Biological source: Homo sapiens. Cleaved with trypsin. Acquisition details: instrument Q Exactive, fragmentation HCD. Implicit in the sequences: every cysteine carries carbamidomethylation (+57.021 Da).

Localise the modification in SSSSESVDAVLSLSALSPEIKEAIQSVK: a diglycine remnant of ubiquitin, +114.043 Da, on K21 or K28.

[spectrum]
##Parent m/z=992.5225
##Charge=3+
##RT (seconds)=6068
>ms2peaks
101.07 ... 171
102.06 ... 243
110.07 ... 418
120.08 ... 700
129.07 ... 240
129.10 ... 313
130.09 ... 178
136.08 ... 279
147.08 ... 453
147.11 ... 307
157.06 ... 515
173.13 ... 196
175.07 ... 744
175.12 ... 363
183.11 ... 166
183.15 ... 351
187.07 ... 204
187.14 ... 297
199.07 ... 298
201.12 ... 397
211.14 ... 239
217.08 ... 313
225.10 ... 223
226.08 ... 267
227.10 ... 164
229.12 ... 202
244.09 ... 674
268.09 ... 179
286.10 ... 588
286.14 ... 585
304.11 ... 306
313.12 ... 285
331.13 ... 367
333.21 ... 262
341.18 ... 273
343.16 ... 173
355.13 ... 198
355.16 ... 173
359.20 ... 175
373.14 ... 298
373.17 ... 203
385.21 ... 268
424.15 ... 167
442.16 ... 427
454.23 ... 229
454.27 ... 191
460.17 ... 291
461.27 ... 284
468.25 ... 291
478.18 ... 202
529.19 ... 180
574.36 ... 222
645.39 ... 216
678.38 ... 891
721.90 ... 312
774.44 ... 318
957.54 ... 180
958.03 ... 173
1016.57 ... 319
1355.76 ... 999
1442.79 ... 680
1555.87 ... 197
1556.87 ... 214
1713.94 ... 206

Assigned site K21: SSSSESVDAVLSLSALSPEIK[GG]EAIQSVK. The ions y1 at 147.11, y4 at 461.27 and y7 at 774.44 fit K21 and not K28.

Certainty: confident
Labelled peaks: imm. Q 101.07 | imm. E 102.06 | y1-H2O 129.10 | y1-NH3 130.09 | a2 147.08 | y1 147.11 | b2-H2O 157.06 | int LS-CO 173.13 | b2 175.07 | int LS-H2O 183.11 | int DA 187.07 | int SE-H2O 199.07 | int LS 201.12 | int SE 217.08 | int PE 227.10 | b3-H2O 244.09 | int SSE-H2O 286.10 | int VDA 286.14 | int SSE 304.11 | b4-H2O 331.13 | y3 333.21 | int SLSA 359.20 | int SVDA 373.17 | int VDAV 385.21 | b5-H2O 460.17 | y4 461.27 | b5 478.18 | y5 574.36 | y6 645.39 | y11^2 678.38 | y12^2 721.90 | y7 774.44 | y17^2 957.54 | y8 1016.57 | y11 1355.76 | y12 1442.79 | y13 1555.87 | y13 M+1 1556.87 | y15 1713.94